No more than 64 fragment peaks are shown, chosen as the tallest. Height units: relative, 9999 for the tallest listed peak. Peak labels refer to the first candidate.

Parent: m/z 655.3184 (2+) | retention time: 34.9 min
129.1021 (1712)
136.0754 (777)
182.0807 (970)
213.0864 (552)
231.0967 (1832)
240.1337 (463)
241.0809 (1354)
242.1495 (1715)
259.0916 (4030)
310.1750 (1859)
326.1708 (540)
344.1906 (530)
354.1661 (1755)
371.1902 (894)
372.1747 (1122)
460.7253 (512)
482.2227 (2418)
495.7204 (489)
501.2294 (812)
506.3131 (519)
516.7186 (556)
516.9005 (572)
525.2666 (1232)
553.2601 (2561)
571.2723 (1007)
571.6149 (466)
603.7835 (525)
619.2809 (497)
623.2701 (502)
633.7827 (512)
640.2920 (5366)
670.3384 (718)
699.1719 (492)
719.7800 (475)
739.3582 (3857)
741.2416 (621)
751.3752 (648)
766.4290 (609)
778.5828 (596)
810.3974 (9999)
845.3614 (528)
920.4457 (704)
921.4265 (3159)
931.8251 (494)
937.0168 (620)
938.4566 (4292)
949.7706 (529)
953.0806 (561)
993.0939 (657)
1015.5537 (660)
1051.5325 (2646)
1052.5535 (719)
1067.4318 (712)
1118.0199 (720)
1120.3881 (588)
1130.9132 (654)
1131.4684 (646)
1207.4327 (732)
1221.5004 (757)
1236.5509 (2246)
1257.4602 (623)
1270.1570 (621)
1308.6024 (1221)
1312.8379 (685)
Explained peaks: [(182.0807, "y1"), (310.1750, "y2"), (525.2666, "y4"), (640.2920, "y5"), (739.3582, "y6"), (810.3974, "y7"), (938.4566, "y8"), (1051.5325, "y9"), (259.0916, "b2"), (372.1747, "b3"), (571.2723, "b5"), (670.3384, "b6"), (623.2701, "y5-NH3"), (920.4457, "y8-H2O"), (921.4265, "y8-NH3"), (460.7253, "y8-H2O²⁺"), (241.0809, "b2-H2O"), (354.1661, "b3-H2O"), (482.2227, "b4-H2O"), (553.2601, "b5-H2O"), (231.0967, "a2"), (242.1495, "internal-LQ"), (344.1906, "internal-SQK"), (371.1902, "internal-ELQ"), (136.0754, "imm Y")]
Putative peptide: EELQAVDSQKY, near certain
Mods: none
Precursor error: +1.9 ppm
Cleavages seen: 8 of 10
Source protein: Zinc finger protein 644 (ZNF644, Q9H582)
Species: Homo sapiens
Observed mass: 1308.622 Da

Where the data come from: Sample source (organism): Homo sapiens. Recorded for this sample: strain: C8166; material: T cell line cells; treatment: HIV-1 IIIB infection; extract: HLA class I-bound peptides (W6/32 immunoprecipitation). Take into account that no protease digestion was applied to these peptides. Spectra from Orbitrap Fusion Lumos.